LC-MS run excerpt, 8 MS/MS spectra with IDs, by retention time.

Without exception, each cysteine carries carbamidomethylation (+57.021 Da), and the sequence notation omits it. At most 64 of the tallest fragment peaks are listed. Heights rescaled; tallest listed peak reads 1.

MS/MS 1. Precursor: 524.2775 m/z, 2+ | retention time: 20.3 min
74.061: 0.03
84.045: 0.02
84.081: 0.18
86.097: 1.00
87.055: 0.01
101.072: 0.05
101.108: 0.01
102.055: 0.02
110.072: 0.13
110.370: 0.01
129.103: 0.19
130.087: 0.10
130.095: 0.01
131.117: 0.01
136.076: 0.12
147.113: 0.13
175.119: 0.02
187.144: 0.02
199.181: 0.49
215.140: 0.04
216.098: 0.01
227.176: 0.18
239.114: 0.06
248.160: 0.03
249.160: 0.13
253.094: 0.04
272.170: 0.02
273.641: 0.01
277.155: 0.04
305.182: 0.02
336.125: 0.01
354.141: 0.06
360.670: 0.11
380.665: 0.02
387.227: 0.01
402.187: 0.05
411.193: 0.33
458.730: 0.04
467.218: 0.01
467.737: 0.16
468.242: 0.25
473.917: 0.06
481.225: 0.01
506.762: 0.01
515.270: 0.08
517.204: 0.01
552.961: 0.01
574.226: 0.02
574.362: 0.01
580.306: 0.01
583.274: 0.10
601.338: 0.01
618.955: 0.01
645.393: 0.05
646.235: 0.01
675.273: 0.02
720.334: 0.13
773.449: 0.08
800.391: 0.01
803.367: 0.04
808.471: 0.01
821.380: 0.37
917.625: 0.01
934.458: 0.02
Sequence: ILTHDYGTK, 99%
PTMs: none; Error: +0.8 ppm; Bond coverage: 8 of 8; Observed mass: 1046.540 Da
What each peak is: 147.113 y1, 248.160 y2, 305.182 y3, 468.242 y4, 583.274 y5, 720.334 y6, 360.670 y6 2+, 821.380 y7, 411.193 y7 2+, 934.458 y8, 467.737 y8 2+, 227.176 b2, 580.306 b5, 800.391 b7, 129.103 y1-H2O, 130.087 y1-NH3, 803.367 y7-H2O, 402.187 y7-H2O 2+, 458.730 y8-H2O 2+, 199.181 a2, 515.270 precursor-H2O 2+, 187.144 int. LT-CO, 215.140 int. LT, 239.114 int. TH, 253.094 int. HD, 354.141 int. THD, 517.204 int. THDY, 74.061 immonium T, 84.081 immonium K-NH3, 86.097 immonium L/I, 101.108 immonium K, 110.072 immonium H, 136.076 immonium Y

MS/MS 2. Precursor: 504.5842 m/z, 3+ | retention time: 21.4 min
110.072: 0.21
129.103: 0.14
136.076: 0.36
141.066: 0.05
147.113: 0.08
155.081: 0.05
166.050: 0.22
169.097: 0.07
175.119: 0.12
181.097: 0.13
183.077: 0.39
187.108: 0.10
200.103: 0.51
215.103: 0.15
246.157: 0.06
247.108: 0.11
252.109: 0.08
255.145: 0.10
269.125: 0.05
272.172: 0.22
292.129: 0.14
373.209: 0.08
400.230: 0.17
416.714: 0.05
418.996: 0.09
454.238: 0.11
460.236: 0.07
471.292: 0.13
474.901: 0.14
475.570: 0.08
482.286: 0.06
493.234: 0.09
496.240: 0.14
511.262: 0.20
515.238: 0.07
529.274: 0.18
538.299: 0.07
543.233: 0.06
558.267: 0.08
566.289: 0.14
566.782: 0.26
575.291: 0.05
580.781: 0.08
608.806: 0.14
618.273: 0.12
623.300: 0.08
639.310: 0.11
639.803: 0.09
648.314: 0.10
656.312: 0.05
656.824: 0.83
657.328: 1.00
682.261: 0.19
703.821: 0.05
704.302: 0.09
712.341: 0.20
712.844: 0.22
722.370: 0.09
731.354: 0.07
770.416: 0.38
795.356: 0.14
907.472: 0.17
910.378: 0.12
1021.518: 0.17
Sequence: AQYQNHLQEQPR, 99%
PTMs: none; Error: +2.0 ppm; Bond coverage: 10 of 11; Observed mass: 1510.731 Da
What each peak is: 175.119 y1, 272.172 y2, 400.230 y3, 529.274 y4, 657.328 y5, 770.416 y6, 907.472 y7, 454.238 y7 2+, 1021.518 y8, 511.262 y8 2+, 575.291 y9 2+, 656.824 y10 2+, 200.103 b2, 255.145 y2-NH3, 566.289 y9-H2O 2+, 566.782 y9-NH3 2+, 648.314 y10-NH3 2+, 712.341 y11-NH3 2+, 183.077 b2-NH3, 252.109 int. NH, 292.129 int. QY, 543.233 int. YQNH, 110.072 immonium H, 136.076 immonium Y, 712.844 y11-NH3 2+ isotope

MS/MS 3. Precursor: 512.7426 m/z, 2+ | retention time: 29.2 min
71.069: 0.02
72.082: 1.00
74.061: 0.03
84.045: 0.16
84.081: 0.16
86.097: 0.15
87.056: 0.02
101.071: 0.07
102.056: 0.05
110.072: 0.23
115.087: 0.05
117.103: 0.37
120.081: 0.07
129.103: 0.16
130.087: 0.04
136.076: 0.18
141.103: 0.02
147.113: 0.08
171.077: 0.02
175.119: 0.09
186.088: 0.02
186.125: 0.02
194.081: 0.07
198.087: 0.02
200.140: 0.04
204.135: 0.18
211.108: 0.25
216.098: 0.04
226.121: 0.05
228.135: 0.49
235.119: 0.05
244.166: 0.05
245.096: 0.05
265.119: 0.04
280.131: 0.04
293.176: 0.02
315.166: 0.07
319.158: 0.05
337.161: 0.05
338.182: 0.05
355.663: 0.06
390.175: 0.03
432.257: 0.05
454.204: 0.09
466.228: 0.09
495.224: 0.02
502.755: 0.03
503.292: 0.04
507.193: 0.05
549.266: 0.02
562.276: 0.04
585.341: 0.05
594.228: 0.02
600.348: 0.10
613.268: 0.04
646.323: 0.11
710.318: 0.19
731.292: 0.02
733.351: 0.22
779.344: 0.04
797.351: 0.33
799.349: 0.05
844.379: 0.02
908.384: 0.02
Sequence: VQSPM(+15.99)FDGK, 99%
PTMs: oxidation on M5; Error: +1.1 ppm; Bond coverage: 7 of 8; Observed mass: 1023.471 Da
What each peak is: 147.113 y1, 204.135 y2, 319.158 y3, 466.228 y4, 613.268 y5, 710.318 y6, 355.663 y6 2+, 797.351 y7, 228.135 b2, 315.166 b3, 129.103 y1-H2O, 130.087 y1-NH3, 186.125 y2-H2O, 549.266 y5-CH4SO, 646.323 y6-CH4SO, 733.351 y7-CH4SO, 779.344 y7-H2O, 390.175 y7-H2O 2+, 908.384 y8-NH3, 454.204 y8-H2O 2+, 211.108 b2-NH3, 200.140 a2, 198.087 int. QS-H2O, 216.098 int. QS, 245.096 int. PM(+15.99), 507.193 int. PM(+15.99)FD, 72.082 immonium V, 84.045 immonium Q-NH3, 84.081 immonium K-NH3, 101.071 immonium Q, 120.081 immonium F

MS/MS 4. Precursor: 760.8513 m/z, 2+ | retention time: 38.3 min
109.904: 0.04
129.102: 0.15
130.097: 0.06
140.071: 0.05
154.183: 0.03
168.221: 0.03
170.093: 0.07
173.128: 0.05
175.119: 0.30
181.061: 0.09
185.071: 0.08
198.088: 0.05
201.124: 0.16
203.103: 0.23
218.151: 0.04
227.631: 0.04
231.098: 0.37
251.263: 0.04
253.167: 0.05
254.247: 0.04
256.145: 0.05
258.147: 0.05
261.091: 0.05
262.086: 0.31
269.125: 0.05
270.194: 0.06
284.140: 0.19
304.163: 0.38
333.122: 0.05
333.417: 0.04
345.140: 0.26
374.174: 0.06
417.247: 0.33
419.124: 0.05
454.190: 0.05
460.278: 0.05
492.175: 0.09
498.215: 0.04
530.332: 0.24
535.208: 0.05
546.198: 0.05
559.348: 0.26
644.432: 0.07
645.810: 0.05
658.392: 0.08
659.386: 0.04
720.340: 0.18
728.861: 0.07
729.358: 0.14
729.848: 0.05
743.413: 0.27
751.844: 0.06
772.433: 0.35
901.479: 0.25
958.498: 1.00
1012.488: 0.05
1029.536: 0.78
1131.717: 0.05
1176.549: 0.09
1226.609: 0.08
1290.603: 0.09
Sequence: TENM(+15.99)AGENQLLER, 90%
PTMs: oxidation on M4; Error: -3.7 ppm; Bond coverage: 11 of 12; Observed mass: 1519.688 Da
What each peak is: 175.119 y1, 304.163 y2, 417.247 y3, 530.332 y4, 658.392 y5, 772.433 y6, 901.479 y7, 958.498 y8, 1029.536 y9, 1290.603 y11, 645.810 y11 2+, 231.098 b2, 345.140 b3, 492.175 b4, 1226.609 y11-CH4SO, 203.103 a2, 728.861 precursor-CH4SO 2+, 751.844 precursor-H2O 2+, 262.086 int. NM(+15.99), 333.122 int. NM(+15.99)A

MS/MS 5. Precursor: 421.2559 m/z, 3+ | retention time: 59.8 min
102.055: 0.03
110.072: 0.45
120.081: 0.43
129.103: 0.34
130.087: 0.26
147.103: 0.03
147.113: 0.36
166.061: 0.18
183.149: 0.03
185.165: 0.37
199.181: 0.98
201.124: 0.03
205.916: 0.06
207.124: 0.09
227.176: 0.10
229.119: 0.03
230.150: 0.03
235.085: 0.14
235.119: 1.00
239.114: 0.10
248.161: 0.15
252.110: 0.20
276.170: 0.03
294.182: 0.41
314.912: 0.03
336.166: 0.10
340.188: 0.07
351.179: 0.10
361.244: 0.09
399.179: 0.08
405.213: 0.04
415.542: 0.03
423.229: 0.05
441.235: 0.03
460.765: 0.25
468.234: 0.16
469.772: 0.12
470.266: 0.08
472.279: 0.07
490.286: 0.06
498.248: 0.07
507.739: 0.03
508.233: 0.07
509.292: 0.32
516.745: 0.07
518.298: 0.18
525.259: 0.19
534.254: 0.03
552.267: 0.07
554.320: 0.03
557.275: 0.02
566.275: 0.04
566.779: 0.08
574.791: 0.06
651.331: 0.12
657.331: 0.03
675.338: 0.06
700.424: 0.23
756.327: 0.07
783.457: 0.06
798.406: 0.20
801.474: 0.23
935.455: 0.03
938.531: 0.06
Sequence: LIPHTPIEITK, 99%
PTMs: none; Error: +1.3 ppm; Bond coverage: 8 of 10; Observed mass: 1260.746 Da
What each peak is: 147.113 y1, 248.161 y2, 361.244 y3, 490.286 y4, 700.424 y6, 801.474 y7, 938.531 y8, 469.772 y8 2+, 518.298 y9 2+, 227.176 b2, 129.103 y1-H2O, 130.087 y1-NH3, 230.150 y2-H2O, 472.279 y4-H2O, 783.457 y7-H2O, 460.765 y8-H2O 2+, 509.292 y9-H2O 2+, 199.181 a2, 207.124 int. PH-CO, 235.119 int. PH, 239.114 int. HT, 336.166 int. PHT, 340.188 int. PIE, 441.235 int. TPIE, 554.320 int. PIEIT, 102.055 immonium E, 110.072 immonium H

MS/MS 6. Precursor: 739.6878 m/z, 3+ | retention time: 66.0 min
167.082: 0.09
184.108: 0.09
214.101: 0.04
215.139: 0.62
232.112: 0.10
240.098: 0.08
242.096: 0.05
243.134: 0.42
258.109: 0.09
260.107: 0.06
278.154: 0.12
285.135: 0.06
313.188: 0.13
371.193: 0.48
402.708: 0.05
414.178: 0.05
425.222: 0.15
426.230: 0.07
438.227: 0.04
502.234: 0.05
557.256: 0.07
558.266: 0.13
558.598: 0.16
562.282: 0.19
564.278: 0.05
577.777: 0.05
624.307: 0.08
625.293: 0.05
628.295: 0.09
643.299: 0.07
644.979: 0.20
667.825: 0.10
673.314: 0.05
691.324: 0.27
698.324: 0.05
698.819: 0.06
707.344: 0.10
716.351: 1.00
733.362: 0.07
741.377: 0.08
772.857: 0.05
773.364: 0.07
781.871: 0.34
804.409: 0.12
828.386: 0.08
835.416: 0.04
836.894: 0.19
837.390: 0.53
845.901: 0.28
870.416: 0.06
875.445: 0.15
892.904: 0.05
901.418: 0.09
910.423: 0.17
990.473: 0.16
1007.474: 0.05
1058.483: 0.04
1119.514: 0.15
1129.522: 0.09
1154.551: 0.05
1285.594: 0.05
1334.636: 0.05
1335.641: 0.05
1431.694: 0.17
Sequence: (+42.01)-NKLEQMPSKEDAIEHFMK, 90%
PTMs: acetylation on the N-terminus; Error: -8.6 ppm; Bond coverage: 15 of 17; Observed mass: 2216.042 Da
What each peak is: 278.154 y2, 425.222 y3, 562.282 y4, 691.324 y5, 804.409 y6, 402.708 y6 2+, 875.445 y7, 438.227 y7 2+, 990.473 y8, 1119.514 y9, 624.307 y10 2+, 1334.636 y11, 667.825 y11 2+, 1431.694 y12, 716.351 y12 2+, 781.871 y13 2+, 845.901 y14 2+, 910.423 y15 2+, 644.979 y16 3+, 707.344 b12 2+, 673.314 y5-H2O, 773.364 y13-NH3 2+, 836.894 y14-H2O 2+, 837.390 y14-NH3 2+, 901.418 y15-H2O 2+, 698.819 b12-NH3 2+, 215.139 int. LE-CO, 232.112 int. QM-CO, 240.098 int. EQ-H2O, 243.134 int. LE, 258.109 int. EQ, 260.107 int. QM, 285.135 int. HF, 313.188 int. PSK, 371.193 int. LEQ, 414.178 int. EHF, 502.234 int. LEQM, 557.256 int. PSKED, 628.295 int. PSKEDA, 1335.641 y11 isotope

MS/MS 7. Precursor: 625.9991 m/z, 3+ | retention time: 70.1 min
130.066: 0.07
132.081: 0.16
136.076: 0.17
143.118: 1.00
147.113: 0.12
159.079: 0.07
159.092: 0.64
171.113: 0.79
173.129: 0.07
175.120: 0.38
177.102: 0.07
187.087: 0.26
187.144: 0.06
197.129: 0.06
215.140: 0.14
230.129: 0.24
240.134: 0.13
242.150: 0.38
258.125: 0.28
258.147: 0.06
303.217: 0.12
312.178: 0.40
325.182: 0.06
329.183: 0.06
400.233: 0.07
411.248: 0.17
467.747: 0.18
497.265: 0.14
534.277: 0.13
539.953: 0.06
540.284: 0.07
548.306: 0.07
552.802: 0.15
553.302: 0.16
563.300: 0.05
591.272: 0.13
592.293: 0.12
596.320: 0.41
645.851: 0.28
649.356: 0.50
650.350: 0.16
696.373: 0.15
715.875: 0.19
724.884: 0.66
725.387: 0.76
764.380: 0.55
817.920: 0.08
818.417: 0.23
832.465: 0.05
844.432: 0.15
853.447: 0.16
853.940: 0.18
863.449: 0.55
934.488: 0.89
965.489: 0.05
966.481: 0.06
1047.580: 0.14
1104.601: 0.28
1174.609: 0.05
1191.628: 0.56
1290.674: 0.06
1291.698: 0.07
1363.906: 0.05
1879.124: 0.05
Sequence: AVAWGTVSGIAVDTHVHR, 99%
PTMs: none; Error: +0.2 ppm; Bond coverage: 16 of 17; Observed mass: 1874.975 Da
What each peak is: 175.120 y1, 312.178 y2, 411.248 y3, 548.306 y4, 649.356 y5, 325.182 y5 2+, 764.380 y6, 863.449 y7, 934.488 y8, 467.747 y8 2+, 1047.580 y9, 1104.601 y10, 552.802 y10 2+, 1191.628 y11, 596.320 y11 2+, 1290.674 y12, 645.851 y12 2+, 696.373 y13 2+, 724.884 y14 2+, 817.920 y15 2+, 853.447 y16 2+, 171.113 b2, 242.150 b3, 1174.609 y11-NH3, 715.875 y14-H2O 2+, 844.432 y16-H2O 2+, 143.118 a2, 159.079 int. GT, 230.129 int. AW-CO, 240.134 int. GTV-H2O, 258.125 int. AW, 258.147 int. GTV, 329.183 int. SGIA, 159.092 immonium W, 553.302 y10 2+ isotope, 725.387 y14 2+ isotope

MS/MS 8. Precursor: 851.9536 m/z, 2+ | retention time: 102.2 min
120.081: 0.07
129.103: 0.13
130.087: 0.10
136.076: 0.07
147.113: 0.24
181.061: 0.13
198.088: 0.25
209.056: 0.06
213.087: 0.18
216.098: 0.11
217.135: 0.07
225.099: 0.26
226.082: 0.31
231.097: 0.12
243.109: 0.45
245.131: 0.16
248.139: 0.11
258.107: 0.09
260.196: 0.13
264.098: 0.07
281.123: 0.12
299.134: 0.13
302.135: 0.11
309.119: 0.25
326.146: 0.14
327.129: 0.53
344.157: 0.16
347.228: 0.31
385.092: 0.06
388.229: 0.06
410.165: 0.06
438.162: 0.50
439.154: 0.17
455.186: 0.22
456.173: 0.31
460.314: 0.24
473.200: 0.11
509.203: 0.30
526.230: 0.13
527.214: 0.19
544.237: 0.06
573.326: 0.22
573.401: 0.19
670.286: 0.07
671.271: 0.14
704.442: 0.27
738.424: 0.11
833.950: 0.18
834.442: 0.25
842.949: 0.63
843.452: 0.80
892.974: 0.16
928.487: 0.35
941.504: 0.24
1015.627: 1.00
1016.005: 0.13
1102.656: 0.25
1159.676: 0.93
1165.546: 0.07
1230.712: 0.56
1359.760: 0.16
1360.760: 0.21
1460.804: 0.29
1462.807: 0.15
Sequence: QNTEAGSPTIMLLSLK, 99%
PTMs: none; Error: -2.6 ppm; Bond coverage: 12 of 15; Observed mass: 1701.893 Da
What each peak is: 147.113 y1, 260.196 y2, 347.228 y3, 460.314 y4, 573.401 y5, 704.442 y6, 1015.627 y9, 1102.656 y10, 1159.676 y11, 1230.712 y12, 1359.760 y13, 1460.804 y14, 243.109 b2, 344.157 b3, 473.200 b4, 544.237 b5, 129.103 y1-H2O, 130.087 y1-NH3, 225.099 b2-H2O, 226.082 b2-NH3, 326.146 b3-H2O, 327.129 b3-NH3, 455.186 b4-H2O, 456.173 b4-NH3, 526.230 b5-H2O, 527.214 b5-NH3, 670.286 b7-H2O, 671.271 b7-NH3, 842.949 precursor-H2O 2+, 198.088 int. NT-H2O, 213.087 int. TE-H2O, 216.098 int. NT, 231.097 int. TE, 245.131 int. IM, 258.107 int. EAG, 302.135 int. TEA, 843.452 precursor-H2O 2+ isotope, 1360.760 y13 isotope

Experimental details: Sample: Homo sapiens. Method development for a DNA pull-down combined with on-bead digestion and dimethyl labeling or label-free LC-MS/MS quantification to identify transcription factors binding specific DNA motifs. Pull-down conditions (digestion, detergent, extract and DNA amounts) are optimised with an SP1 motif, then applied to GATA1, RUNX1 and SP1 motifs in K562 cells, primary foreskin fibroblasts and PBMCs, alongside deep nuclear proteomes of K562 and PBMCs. The sample: method: label-free. Fragment ions were generated by HCD.